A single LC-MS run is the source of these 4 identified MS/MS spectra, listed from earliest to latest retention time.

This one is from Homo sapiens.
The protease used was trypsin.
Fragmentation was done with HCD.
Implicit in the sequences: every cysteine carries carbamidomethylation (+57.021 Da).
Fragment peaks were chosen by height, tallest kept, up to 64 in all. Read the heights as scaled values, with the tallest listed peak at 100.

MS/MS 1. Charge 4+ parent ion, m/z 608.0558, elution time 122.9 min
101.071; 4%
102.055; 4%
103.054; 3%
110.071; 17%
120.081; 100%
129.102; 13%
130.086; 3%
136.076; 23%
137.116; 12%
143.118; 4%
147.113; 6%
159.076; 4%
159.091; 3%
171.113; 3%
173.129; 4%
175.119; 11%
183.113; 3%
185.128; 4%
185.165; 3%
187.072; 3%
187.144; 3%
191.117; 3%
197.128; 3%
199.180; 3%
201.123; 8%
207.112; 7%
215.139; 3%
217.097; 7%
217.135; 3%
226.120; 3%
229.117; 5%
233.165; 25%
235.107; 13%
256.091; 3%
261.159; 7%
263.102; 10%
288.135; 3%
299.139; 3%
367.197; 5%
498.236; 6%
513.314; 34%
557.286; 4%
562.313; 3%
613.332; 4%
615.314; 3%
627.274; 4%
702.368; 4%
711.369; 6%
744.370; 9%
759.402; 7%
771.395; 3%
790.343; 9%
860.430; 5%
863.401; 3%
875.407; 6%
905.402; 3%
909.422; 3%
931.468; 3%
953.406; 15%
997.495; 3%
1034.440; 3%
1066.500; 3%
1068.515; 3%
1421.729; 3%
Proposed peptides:
* FDASFFGVHPKQAHTMDPQLR [90%]
PTMs: none
Cleavages seen: 7 of 20
Species: Homo sapiens
Order not fixed by the main ion series: F1-D2, A3-H9, P10-Q12, T15-D17, P18-L20
Assigned peaks: F immonium at 120.081; y4 at 513.314; H immonium at 110.071; a2 at 235.107; y1 at 175.119; b2 at 263.102; y12++ at 711.369; y7 at 860.430; internal AS at 159.076; Q immonium at 101.071; y12-H2O++ at 702.368; internal PKQAH at 562.313; y12 at 1421.729; y9 at 1068.515; internal DA at 187.072; internal PQ at 226.120; y8 at 997.495

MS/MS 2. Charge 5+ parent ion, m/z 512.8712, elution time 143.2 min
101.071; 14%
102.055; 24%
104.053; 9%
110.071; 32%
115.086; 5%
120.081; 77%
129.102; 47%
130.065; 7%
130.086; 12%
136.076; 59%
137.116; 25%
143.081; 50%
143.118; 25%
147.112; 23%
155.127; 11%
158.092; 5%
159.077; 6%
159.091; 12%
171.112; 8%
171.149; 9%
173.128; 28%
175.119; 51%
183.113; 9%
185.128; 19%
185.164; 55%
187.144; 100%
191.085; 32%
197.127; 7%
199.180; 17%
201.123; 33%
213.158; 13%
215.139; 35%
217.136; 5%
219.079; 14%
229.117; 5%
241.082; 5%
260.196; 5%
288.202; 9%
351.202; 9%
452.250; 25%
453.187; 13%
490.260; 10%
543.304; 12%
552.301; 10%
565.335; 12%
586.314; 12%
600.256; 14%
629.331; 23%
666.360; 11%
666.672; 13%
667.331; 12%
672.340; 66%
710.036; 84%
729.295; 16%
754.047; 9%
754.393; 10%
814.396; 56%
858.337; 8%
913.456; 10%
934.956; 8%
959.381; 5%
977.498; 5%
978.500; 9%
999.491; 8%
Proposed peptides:
* TLSMIEEEIRAAQEREEELKR [90%]
PTMs: none
Cleavages seen: 7 of 20
Species: Homo sapiens
Order not fixed by the main ion series: T1-L2, S3-M4, I9-K20
Assigned peaks: a2 at 187.144; y17+++ at 710.036; y16+++ at 672.340; y1 at 175.119; b2 at 215.139; E immonium at 102.055; y15+++ at 629.331; Q immonium at 101.071; y13+++ at 543.304; y14+++ at 586.314; M immonium at 104.053; b17-H2O++ at 999.491; b16-H2O++ at 934.956; b2-H2O at 197.127; y1-NH3 at 158.092

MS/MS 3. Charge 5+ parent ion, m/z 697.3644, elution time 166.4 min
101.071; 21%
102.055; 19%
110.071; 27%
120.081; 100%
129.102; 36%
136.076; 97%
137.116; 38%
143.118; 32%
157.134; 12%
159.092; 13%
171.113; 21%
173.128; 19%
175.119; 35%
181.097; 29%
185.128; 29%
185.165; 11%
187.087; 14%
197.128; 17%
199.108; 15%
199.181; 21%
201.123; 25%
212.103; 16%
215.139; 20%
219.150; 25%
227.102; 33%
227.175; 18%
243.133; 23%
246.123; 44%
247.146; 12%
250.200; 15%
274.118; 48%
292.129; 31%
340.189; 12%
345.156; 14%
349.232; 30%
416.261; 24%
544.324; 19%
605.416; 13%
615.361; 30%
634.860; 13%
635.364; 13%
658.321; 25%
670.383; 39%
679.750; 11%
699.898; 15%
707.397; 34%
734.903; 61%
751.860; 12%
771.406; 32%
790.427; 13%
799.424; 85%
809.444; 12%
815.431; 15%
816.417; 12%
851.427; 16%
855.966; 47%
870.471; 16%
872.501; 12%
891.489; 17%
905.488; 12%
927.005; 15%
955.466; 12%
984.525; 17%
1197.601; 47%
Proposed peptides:
* SWAEDEKQKAETVQAALEEAQRAQGIAQGAIR [90%]
PTMs: none
Cleavages seen: 14 of 31
Species: Homo sapiens
Order not fixed by the main ion series: S1-W2, E4-V13, Q21-I26, G29-I31
Assigned peaks: y15++ at 799.424; y14++ at 734.903; b2 at 274.118; y16++ at 855.966; a2 at 246.123; y13++ at 670.383; y1 at 175.119; y6 at 615.361; y4 at 416.261; Q immonium at 101.071; E immonium at 102.055; y5 at 544.324; y17++ at 891.489; y18++ at 927.005; b3 at 345.156; y15-H2O++ at 790.427; W immonium at 159.092; y12++ M+1 at 635.364; y12++ at 634.860; b13++ at 751.860

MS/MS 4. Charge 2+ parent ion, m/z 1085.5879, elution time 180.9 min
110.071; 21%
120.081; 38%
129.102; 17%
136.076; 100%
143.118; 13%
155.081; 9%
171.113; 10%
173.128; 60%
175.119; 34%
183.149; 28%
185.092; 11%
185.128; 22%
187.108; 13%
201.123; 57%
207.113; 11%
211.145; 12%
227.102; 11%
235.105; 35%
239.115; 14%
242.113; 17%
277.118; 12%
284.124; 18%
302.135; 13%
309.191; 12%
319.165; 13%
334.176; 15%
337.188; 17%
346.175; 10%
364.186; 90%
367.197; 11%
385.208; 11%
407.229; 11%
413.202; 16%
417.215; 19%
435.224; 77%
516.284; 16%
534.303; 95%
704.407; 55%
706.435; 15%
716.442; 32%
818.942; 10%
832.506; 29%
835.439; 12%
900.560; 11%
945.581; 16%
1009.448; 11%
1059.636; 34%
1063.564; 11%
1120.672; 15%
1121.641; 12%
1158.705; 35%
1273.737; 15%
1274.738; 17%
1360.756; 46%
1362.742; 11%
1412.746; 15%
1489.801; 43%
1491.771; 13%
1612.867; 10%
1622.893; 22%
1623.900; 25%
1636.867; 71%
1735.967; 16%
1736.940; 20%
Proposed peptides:
* SIYAVFESDVNLKGIPVYR [99%]
PTMs: none
Cleavages seen: 13 of 18
Species: Homo sapiens
Order not fixed by the main ion series: S1-I2, V5-F6, G14-I15, P16-Y18
Assigned peaks: Y immonium at 136.076; y4 at 534.303; b3 at 364.186; b4 at 435.224; b15 at 1636.867; a2 at 173.128; b2 at 201.123; y6 at 704.407; y12 at 1360.756; y13 at 1489.801; F immonium at 120.081; y10 at 1158.705; y9 at 1059.636; y1 at 175.119; y7 at 832.506; internal IP-CO at 183.149; b4-H2O at 417.215; internal SDV-H2O at 284.124; y11 M+1 at 1274.738; b5-H2O at 516.284; y8 at 945.581; internal YAV at 334.176; y11 at 1273.737; internal AV-CO at 143.118; internal SDV at 302.135; internal FE at 277.118; internal IP at 211.145; a4 at 407.229; b3-H2O at 346.175; internal AV at 171.113; b15++ at 818.942